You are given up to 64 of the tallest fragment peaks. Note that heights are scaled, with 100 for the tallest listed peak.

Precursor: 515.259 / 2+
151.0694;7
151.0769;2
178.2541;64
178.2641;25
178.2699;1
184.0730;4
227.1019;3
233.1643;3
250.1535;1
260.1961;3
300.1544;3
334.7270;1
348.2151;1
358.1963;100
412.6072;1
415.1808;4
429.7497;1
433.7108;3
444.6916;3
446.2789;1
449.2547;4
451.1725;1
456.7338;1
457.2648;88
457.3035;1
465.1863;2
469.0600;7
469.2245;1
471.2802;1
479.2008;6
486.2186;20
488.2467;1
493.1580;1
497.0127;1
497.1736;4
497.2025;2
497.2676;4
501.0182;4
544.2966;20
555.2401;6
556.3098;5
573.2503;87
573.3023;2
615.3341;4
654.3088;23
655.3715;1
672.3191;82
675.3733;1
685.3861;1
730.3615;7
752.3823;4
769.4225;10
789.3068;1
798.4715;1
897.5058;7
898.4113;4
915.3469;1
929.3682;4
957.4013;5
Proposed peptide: GEIDASVPEL, probability 99%
Elemental formula: C44H72N10O18
Monoisotopic mass: 1028.5026 Da
Cleavages seen: 6 of 9
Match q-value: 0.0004
Source protein: Neuroblast differentiation-associated protein AHNAK (AHNAK, Q09666)
Location: 1797-1806
Taxon: Homo sapiens
Explained peaks: 227.1019 -> int(PE); 300.1544 -> b3; 358.1963 -> y3; 415.1808 -> b4; 457.2648 -> y4; 486.2186 -> b5; 544.2966 -> y5; 555.2401 -> b6-H2O; 573.2503 -> b6; 615.3341 -> y6; 654.3088 -> b7-H2O; 672.3191 -> b7; 730.3615 -> y7; 898.4113 -> b9

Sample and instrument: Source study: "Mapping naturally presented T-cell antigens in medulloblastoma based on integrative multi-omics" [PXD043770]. The sample was prepared from Homo sapiens. The sample: material: brain tumor tissue; clinical group: medulloblastoma; extract: HLA class I immunoprecipitation (W6/32). The workflow contained no protease digestion step. MS instrument: Orbitrap Fusion Lumos | fragmentation: CID.